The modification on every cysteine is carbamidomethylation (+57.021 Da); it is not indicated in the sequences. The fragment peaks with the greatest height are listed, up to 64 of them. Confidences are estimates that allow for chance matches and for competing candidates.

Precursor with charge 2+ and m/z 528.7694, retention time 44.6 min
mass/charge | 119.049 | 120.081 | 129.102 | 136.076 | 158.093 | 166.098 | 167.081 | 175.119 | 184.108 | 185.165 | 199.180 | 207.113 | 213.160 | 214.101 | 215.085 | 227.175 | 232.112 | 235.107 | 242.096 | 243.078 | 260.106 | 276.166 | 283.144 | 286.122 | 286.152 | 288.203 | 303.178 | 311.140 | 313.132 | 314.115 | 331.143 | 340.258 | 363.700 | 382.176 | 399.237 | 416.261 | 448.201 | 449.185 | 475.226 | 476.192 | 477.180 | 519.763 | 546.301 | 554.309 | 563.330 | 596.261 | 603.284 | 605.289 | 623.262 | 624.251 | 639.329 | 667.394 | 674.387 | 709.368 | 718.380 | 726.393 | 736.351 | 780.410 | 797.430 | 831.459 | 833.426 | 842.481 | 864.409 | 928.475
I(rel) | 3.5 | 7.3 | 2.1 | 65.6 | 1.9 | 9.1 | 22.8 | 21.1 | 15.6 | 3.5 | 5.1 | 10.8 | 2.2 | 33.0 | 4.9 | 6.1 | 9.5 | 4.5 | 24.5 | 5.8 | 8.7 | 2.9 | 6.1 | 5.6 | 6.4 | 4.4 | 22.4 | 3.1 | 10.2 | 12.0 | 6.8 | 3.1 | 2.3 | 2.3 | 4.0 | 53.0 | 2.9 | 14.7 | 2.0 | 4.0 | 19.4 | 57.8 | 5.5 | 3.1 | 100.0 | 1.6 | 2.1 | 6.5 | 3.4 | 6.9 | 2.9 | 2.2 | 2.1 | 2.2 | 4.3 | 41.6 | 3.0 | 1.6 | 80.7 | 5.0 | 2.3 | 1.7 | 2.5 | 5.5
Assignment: QMAYFLQR (0.99)
Molecular formula: C48H73N13O12S; Monoisotopic mass: 1055.5222 Da; Explained intensity: 78%; Cleavages seen: 7 of 7; From protein: FAD-dependent oxidoreductase domain-containing protein 2 (FOXRED2, Q8IWF2); Position in protein: 44-51; Measured neutral mass: 1055.524 Da; Stretches of unproven order: none
Fragment ions:
imm. F: 120.081
imm. Y: 136.076
y1-NH3: 158.093
y1: 175.119
int(AY-CO): 207.113
a2: 232.112
int(AY): 235.107
b2-H2O: 242.096
b2-NH3: 243.078
b2: 260.106
int(YF-CO): 283.144
y2-NH3: 286.152
y2: 303.178
int(YF): 311.140
b3-H2O: 313.132
b3-NH3: 314.115
b3: 331.143
y5 2+: 363.700
int(AYF): 382.176
y3-NH3: 399.237
y3: 416.261
b4-H2O: 476.192
b4-NH3: 477.180
p-H2O 2+: 519.763
y4-NH3: 546.301
y4: 563.330
b5-H2O: 623.262
b5-NH3: 624.251
y5-NH3: 709.368
y5: 726.393
b6-H2O: 736.351
y6-NH3: 780.410
y6: 797.430
b7-H2O: 864.409
y7: 928.475

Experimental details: Species of origin: Homo sapiens. Fragmentation method: HCD.